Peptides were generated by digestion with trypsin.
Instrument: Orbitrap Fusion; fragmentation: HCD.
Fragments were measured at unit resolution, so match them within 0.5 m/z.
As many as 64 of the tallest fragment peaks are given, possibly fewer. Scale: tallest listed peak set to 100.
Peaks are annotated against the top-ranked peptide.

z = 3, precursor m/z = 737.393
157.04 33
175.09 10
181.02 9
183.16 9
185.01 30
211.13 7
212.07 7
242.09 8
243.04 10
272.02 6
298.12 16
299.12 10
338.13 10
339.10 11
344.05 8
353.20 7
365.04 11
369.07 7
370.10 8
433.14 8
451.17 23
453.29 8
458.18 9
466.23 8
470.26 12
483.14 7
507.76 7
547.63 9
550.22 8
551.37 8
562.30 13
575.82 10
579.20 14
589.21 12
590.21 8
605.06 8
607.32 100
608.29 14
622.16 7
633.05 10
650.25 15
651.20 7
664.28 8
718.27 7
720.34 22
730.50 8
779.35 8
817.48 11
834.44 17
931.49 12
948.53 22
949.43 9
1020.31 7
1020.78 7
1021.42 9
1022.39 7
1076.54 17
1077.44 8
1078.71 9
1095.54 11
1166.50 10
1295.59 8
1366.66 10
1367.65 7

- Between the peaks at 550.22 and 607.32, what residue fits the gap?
  The spacing comes out at 57.10. That corresponds to glycine (G), residue mass 57.02.

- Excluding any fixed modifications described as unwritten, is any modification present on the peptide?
  None.

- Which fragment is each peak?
  157.04 (a2 or y1-H2O), 175.09 (y1), 185.01 (b2), 242.09 (b5 2+), 298.12 (b3), 338.13 (y2), 369.07 (b4), 433.14 (y3-H2O), 451.17 (y3), 458.18 (b9 2+), 466.23 (b5-NH3), 483.14 (b5), 550.22 (y4), 562.30 (b6-H2O), 589.21 (y5-H2O), 607.32 (y5), 608.29 (y5 isotope), 664.28 (b7-NH3), 720.34 (y6), 817.48 (y7-NH3), 834.44 (y7), 931.49 (y8-NH3), 948.53 (y8), 949.43 (y8 isotope), 1095.54 (y9), 1166.50 (y10), 1295.59 (y11), 1366.66 (y12), 1367.65 (y12 isotope)

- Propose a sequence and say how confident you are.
  1) AILANPTYAEAFNNLGVLYR - 99%

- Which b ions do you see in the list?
  b2, b3, b4, b5 and b9.

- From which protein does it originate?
  Probable UDP-N-acetylglucosamine--peptide N-acetylglucosaminyltransferase SPINDLY (SPY, Q96301), residues 389 to 408; number of other genes with the same peptide: 3.